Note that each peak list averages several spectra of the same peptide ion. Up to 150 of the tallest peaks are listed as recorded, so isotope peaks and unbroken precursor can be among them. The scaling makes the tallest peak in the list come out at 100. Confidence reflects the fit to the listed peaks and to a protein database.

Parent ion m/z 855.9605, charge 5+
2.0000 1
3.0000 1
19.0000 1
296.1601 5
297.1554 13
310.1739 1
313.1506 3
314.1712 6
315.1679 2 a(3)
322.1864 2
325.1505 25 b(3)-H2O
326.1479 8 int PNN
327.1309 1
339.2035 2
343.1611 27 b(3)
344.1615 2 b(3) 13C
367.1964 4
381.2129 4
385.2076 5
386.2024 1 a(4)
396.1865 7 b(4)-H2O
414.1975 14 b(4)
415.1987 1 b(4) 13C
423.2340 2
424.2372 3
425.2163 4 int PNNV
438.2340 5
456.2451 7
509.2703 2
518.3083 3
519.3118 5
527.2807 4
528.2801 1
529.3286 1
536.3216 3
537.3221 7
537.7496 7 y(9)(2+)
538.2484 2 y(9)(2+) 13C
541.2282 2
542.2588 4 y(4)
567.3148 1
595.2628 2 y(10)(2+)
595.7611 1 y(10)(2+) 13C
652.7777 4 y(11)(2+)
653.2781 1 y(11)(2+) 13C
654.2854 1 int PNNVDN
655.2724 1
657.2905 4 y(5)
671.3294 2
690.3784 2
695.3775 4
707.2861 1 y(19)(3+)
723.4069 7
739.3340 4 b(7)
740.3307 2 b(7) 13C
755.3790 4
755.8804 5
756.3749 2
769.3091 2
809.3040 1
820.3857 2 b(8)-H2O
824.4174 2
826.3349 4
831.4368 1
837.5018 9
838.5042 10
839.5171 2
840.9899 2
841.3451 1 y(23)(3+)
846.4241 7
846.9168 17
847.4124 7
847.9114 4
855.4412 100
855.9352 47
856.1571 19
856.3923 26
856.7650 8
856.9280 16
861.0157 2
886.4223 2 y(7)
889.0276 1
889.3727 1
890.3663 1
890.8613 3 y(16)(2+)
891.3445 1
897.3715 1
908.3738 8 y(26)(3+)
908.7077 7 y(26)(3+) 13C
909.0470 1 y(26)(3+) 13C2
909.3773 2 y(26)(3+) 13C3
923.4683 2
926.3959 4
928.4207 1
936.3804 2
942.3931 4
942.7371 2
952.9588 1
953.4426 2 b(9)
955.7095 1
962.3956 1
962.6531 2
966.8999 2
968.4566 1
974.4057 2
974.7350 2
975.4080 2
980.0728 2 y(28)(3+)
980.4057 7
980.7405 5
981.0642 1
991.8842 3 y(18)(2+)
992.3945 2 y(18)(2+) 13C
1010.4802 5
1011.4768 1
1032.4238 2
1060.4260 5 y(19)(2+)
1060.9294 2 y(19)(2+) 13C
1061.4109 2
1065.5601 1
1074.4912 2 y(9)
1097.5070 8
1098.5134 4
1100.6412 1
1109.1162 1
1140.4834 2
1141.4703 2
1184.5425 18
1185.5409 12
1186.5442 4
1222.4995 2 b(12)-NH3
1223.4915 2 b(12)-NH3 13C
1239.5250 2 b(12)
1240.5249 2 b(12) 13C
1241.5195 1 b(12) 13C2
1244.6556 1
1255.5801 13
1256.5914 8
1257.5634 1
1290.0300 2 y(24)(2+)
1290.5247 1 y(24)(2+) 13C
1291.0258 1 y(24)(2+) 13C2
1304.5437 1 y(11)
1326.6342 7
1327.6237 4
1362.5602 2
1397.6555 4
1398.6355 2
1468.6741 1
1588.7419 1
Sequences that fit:
- ENVAPNNVDNN[Deamidated]GVNTGSGGTMLHSDGSSMNN[Deamidated]DGMTKDEEHK (confidence 70%)
- ENVAPNNVDN[Deamidated]NGVNTGSGGTMLHSDGSSMNN[Deamidated]DGMTKDEEHK (confidence 15%)
Source protein: Uncharacterized protein YbgS (ybgS, P0AAV6) | Protein positions: 51-91

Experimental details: Sampled organism(s): Escherichia coli. Fragmentation was done with HCD.